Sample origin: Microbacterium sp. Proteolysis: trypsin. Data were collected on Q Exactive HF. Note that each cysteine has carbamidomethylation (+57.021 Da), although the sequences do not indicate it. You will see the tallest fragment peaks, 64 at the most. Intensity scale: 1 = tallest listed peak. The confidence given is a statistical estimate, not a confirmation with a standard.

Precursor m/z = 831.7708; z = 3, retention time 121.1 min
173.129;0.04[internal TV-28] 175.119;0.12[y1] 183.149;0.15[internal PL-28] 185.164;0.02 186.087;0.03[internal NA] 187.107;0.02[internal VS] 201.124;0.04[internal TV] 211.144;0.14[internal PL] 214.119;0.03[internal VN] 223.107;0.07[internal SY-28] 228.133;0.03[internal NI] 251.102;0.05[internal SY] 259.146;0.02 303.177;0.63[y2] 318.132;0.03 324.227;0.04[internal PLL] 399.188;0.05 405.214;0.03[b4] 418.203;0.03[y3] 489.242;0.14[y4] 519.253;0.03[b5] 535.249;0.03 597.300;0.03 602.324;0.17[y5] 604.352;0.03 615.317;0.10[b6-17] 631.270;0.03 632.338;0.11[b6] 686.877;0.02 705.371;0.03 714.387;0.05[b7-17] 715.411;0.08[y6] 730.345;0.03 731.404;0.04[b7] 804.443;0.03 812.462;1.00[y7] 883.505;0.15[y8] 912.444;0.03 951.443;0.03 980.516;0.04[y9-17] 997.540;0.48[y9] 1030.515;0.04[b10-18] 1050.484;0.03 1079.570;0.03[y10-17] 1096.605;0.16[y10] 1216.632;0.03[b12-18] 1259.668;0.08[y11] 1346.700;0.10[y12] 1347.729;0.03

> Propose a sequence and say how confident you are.
GVFTNIVSETVSYVNAPLLADQR - very high, 99%

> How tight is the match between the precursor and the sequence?
Theory gives m/z 831.7710; the error is then -0.2 ppm.

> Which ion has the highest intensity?
m/z 812.462 represents y7, namely the last 7 residues (PLLADQR), charge 1+.